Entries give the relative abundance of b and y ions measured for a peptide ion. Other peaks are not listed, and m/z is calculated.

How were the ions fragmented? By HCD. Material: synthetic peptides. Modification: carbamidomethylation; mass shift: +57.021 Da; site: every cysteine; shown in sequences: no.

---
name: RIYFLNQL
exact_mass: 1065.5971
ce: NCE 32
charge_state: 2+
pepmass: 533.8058
peakList:
  132.1019: 10  # y1
  260.1605: 3  # y2
  270.1924: 4  # b2
  290.6657: 1  # b4^2
  347.2078: 2  # b5^2
  374.2034: 2  # y3
  404.2292: 2  # b6^2
  433.2558: 25  # b3
  468.2585: 4  # b7^2
  580.3242: 100  # b4
  693.4083: 57  # b5
  807.4512: 45  # b6
  935.5098: 12  # b7

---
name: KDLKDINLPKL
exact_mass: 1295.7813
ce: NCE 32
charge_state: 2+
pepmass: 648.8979
peakList:
  132.1019: 5  # y1
  244.1292: 19  # b2
  260.1969: 21  # y2
  357.2133: 9  # b3
  357.2496: 75  # y3
  414.2347: 2  # b7^2
  470.3337: 8  # y4
  470.7949: 6  # y8^2
  485.3082: 17  # b4
  519.3031: 6  # b9^2
  527.3370: 5  # y9^2
  583.3506: 19  # b10^2
  584.8505: 10  # y10^2
  600.3351: 7  # b5
  697.4607: 12  # y6
  713.4192: 7  # b6
  812.4876: 27  # y7
  827.4622: 19  # b7
  940.5462: 100  # b8
  1037.5990: 7  # b9
  1053.6666: 21  # y9
  1168.6936: 16  # y10

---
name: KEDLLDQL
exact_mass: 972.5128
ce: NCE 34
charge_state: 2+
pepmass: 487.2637
peakList:
  132.1019: 100  # y1
  258.1448: 21  # b2
  260.1605: 11  # y2
  300.1736: 4  # b5^2
  357.6871: 7  # b6^2
  373.1718: 28  # b3
  375.1874: 5  # y3
  486.2558: 81  # b4
  599.3399: 53  # b5
  714.3668: 46  # b6
  842.4254: 13  # b7

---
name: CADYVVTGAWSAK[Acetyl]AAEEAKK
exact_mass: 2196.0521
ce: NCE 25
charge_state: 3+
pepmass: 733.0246
peakList:
  147.1128: 9  # y1
  232.0750: 25  # b2
  275.2078: 2  # y2
  347.1020: 41  # b3
  494.2771: 2  # y9^2
  510.1653: 15  # b4
  537.7931: 3  # y10^2
  604.3301: 7  # y5
  609.2337: 13  # b5
  630.8328: 3  # y11^2
  666.3513: 6  # y12^2
  675.3672: 7  # y6
  694.8621: 19  # y13^2
  745.3859: 45  # y14^2
  746.4043: 12  # y7
  794.9201: 100  # y15^2
  844.4543: 65  # y16^2
  916.5098: 8  # y8
  925.9860: 39  # y17^2
  937.4084: 3  # b9
  983.4995: 92  # y18^2
  987.5469: 4  # y9
  1019.0180: 8  # y19^2
  1074.5790: 18  # y10
  1260.6583: 6  # y11

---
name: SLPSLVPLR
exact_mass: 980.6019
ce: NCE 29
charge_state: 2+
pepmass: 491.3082
peakList:
  175.1190: 2  # y1
  201.1234: 6  # b2
  298.1761: 5  # b3
  385.2558: 15  # y3
  391.2502: 100  # y7^2
  484.3242: 10  # y4
  597.4083: 14  # y5
  684.4403: 21  # y6
  694.4134: 3  # b7
  781.4930: 29  # y7

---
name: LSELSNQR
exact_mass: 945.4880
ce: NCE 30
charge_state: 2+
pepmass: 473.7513
peakList:
  175.1190: 7  # y1
  201.1234: 22  # b2
  303.1775: 5  # y2
  309.1719: 2  # y5^2
  330.1660: 13  # b3
  417.2205: 12  # y3
  443.2500: 2  # b4
  504.2525: 72  # y4
  617.3365: 66  # y5
  746.3792: 82  # y6
  833.4112: 100  # y7

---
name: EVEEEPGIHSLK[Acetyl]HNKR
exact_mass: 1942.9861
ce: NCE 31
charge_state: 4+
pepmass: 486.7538
peakList:
  175.1190: 9  # y1
  229.1183: 6  # b2
  277.6615: 4  # y4^2
  354.5370: 5  # y8^3
  362.7143: 3  # y5^2
  411.2388: 8  # y10^3
  417.2568: 6  # y3
  419.2563: 2  # y6^2
  443.5897: 100  # y11^3
  462.7723: 15  # y7^2
  486.6039: 3  # y12^3
  531.3018: 36  # y8^2
  554.3157: 11  # y4
  587.8438: 5  # y9^2
  616.3546: 25  # y10^2
  664.8809: 82  # y11^2
  724.4213: 3  # y5
  729.4022: 4  # y12^2
  793.9235: 2  # y13^2
  837.5054: 3  # y6
  924.5374: 7  # y7
  1061.5963: 2  # y8

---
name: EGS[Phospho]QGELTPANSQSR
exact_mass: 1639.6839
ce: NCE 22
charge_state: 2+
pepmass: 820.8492
peakList:
  175.1190: 1  # y1
  262.1510: 2  # y2
  390.2096: 2  # y3
  477.2416: 5  # y4
  591.2845: 5  # y5
  644.3180: 2  # y12^2
  662.3217: 2  # y6
  668.1923: 3  # b6
  727.8172: 1  # y13^2
  759.3744: 100  # y7
  781.2764: 5  # b7
  860.4221: 37  # y8
  882.3241: 8  # b8
  973.5061: 15  # y9
  1050.4139: 1  # b10
  1102.5487: 3  # y10
  1159.5702: 6  # y11
  1164.4569: 1  # b11